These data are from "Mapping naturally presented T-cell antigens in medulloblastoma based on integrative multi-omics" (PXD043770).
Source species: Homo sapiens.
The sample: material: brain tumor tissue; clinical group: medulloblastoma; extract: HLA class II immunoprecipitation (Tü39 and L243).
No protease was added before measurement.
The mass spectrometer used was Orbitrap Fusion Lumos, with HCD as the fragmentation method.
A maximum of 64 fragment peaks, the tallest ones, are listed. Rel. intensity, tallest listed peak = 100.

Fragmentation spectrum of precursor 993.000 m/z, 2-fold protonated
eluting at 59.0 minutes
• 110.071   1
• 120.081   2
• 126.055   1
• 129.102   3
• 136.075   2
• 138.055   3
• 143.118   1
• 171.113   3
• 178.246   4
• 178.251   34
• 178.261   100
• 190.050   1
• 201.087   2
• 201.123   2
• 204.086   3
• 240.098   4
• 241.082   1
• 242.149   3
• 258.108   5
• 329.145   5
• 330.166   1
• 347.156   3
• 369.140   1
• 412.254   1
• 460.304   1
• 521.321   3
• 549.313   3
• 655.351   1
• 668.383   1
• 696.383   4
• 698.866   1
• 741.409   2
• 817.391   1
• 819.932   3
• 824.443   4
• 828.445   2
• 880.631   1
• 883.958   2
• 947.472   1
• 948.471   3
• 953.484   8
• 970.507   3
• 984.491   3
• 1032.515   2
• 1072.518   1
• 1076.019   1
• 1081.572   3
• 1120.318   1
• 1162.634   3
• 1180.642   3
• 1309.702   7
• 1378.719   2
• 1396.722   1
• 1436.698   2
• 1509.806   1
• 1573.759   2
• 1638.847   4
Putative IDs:
  AVIQHFQEKVESLEQEA (confident, 99%)
Chemical formula: C87H137N23O30
Explained intensity: 32%
Backbone bonds with an ion: 14 of 16
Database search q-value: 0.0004
Measured neutral mass: 1983.985 Da
Residues whose order the peaks leave open: A1-V2, I3-Q4
Marked peaks: 953.484 -> b(8), 1309.702 -> b(11), 329.145 -> y(3)-H2O, 1638.847 -> b(14), 824.443 -> b(7), 696.383 -> b(6), 549.313 -> b(5), 1081.572 -> b(9), 984.491 -> parent-NH3(2+), 171.113 -> b(2), 347.156 -> y(3), 1180.642 -> b(10), 948.471 -> b(16)(2+), 521.321 -> a(5), 819.932 -> b(14)(2+), 1162.634 -> b(10)-H2O, 1436.698 -> y(12), 120.081 -> imm F, 201.087 -> y(2)-H2O, 883.958 -> b(15)(2+), 1032.515 -> y(9), 1378.719 -> b(12)-H2O, 1573.759 -> y(13), 1396.722 -> b(12), 1509.806 -> b(13), 412.254 -> b(4), 698.866 -> b(12)(2+), 655.351 -> b(11)(2+), 668.383 -> a(6), 143.118 -> a(2), 110.071 -> imm H, 330.166 -> ESL internal